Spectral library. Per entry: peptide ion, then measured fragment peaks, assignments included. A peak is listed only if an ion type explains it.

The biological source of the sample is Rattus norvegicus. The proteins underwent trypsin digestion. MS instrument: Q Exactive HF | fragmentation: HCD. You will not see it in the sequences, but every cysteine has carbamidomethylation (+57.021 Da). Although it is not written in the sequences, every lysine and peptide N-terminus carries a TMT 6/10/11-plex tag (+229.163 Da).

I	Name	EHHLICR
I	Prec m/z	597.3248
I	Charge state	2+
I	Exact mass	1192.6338
{110.072, 574} imm H, {175.119, 999} y1, {230.171, 536} cleaved tag, {318.122, 361} y2-NH3,
{331.220, 291} a1, {359.214, 785} b1, {373.711, 448} b4++, {496.270, 442} b2,
{561.321, 396} y4, {633.332, 676} b3, {698.382, 402} y5, {835.435, 674} y6
ID confidence: high

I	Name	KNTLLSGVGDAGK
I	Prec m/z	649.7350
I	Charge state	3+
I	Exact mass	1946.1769
{217.155, 270} y2++, {230.170, 999} cleaved tag, {376.276, 450} y1, {401.760, 352} b3++,
{433.302, 408} y2, {458.305, 524} b4++, {504.336, 533} y3, {514.848, 469} b5++,
{558.366, 278} b6++, {577.871, 167} b7-H2O++, {586.875, 637} b7++, {619.362, 252} y4,
{636.411, 339} b8++, {676.385, 938} y5, {722.432, 354} b10++, {832.474, 173} y7,
{919.503, 392} y8
ID confidence: high

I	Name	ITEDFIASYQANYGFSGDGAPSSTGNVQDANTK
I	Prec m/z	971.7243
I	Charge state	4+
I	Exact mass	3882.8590
{120.081, 234} imm F, {136.076, 917} imm Y, {230.170, 128} cleaved tag, {292.129, 269} internal-YQ,
{376.276, 457} y1, {379.162, 125} internal-SYQ, {450.199, 128} internal-ASYQ, {477.324, 417} y2,
{544.234, 167} internal-PSSTGN, {573.347, 119} b3, {591.367, 594} y3, {662.405, 621} y4,
{688.373, 369} b4, {765.395, 149} y13-H2O++, {765.887, 263} y13-NH3++, {774.398, 999} y13++,
{777.431, 829} y5, {835.442, 866} b5, {888.470, 248} y6-NH3, {905.491, 974} y6,
{948.526, 770} b6, {1004.559, 232} y7, {1019.563, 780} b7, {1088.584, 464} b8-H2O,
{1106.596, 500} b8, {1175.623, 288} y9, {1251.647, 271} b9-H2O, {1269.659, 187} b9,
{1276.677, 130} y10, {1397.719, 233} b10, {1468.751, 163} b11, {1547.790, 357} y13
ID confidence: high